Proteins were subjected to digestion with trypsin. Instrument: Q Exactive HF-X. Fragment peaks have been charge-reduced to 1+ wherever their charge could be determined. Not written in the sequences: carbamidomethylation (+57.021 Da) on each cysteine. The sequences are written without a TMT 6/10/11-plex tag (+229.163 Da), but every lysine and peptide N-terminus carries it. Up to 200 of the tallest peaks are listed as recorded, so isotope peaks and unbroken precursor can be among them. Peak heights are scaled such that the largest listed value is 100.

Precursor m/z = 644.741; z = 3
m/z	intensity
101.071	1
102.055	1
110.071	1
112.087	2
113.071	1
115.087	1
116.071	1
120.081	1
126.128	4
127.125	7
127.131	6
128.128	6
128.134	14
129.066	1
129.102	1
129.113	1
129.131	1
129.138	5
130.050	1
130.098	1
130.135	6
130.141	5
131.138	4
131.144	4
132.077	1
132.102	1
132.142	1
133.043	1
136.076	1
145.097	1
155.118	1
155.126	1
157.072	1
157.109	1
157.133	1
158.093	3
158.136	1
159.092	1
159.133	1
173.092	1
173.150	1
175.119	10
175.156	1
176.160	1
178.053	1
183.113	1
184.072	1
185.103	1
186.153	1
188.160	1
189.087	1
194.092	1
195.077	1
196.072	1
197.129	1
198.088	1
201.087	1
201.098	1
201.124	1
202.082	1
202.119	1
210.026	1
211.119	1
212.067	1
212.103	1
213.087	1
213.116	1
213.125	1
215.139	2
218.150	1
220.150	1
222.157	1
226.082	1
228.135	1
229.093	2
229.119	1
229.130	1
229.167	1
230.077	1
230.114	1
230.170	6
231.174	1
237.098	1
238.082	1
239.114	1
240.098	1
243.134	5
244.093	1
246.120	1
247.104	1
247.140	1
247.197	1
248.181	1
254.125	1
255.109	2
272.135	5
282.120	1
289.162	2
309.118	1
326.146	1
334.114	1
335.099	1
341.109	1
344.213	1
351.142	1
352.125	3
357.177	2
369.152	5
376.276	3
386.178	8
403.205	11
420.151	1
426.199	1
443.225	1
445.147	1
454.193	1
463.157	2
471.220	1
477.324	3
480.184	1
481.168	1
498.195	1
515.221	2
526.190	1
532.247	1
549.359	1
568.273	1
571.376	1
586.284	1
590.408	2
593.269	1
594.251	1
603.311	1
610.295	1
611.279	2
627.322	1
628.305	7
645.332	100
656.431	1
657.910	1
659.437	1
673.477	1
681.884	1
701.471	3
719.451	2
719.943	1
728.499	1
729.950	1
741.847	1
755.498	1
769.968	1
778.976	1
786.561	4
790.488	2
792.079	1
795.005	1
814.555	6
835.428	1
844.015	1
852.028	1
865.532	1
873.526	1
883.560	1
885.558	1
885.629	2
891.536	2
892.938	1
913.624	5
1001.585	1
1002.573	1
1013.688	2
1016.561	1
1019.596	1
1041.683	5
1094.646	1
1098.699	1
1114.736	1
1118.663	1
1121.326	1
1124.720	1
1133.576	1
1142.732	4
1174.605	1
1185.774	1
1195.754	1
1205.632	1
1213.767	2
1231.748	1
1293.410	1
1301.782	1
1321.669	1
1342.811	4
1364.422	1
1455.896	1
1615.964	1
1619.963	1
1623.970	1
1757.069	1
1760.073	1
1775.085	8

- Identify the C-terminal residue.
  K, lysine.

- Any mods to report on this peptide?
  No.

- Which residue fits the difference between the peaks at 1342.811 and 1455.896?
  The gap amounts to 113.085; the matching residue is leucine or isoleucine (L/I) at residue mass 113.084.

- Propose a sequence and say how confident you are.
  NKLVQTAELTK
Reliability: high
Other contenders: none in contention

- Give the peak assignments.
  376.276 [y1], 477.324 [y2], 590.408 [y3], 719.451 [y4], 790.488 [y5], 891.536 [y6], 1019.596 [y7], 1118.663 [y8], 1231.748 [y9], 795.005 [y10^2+], 344.213 [b1], 701.471 [b2], 814.555 [b3], 913.624 [b4], 1041.683 [b5], 1142.732 [b6], 1213.767 [b7], 1342.811 [b8], 1455.896 [b9], 778.976 [b10^2+], 873.526 [y6-H2O], 1001.585 [y7-H2O], 1002.573 [y7-NH3], 1124.720 [b6-H2O], 1195.754 [b7-H2O], 719.943 [b9-NH3^2+], 769.968 [b10-H2O^2+], 673.477 [a2], 786.561 [a3], 885.629 [a4], 1013.688 [a5], 1114.736 [a6], 1185.774 [a7], 101.071 [immonium Q], 102.055 [immonium E], 230.170 [intact tag], 126.128 [reporter], 127.125 [reporter], 127.131 [reporter], 128.128 [reporter], 128.134 [reporter], 129.131 [reporter], 129.138 [reporter], 130.135 [reporter], 130.141 [reporter], 131.138 [reporter], 131.144 [reporter], 231.174 [intact tag M+1]

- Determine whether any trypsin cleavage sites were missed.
  After K2; 1 in total.

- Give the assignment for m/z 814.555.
  Assignment for m/z 814.555: b3, i.e. the first 3 residues (NKL), charge 1+.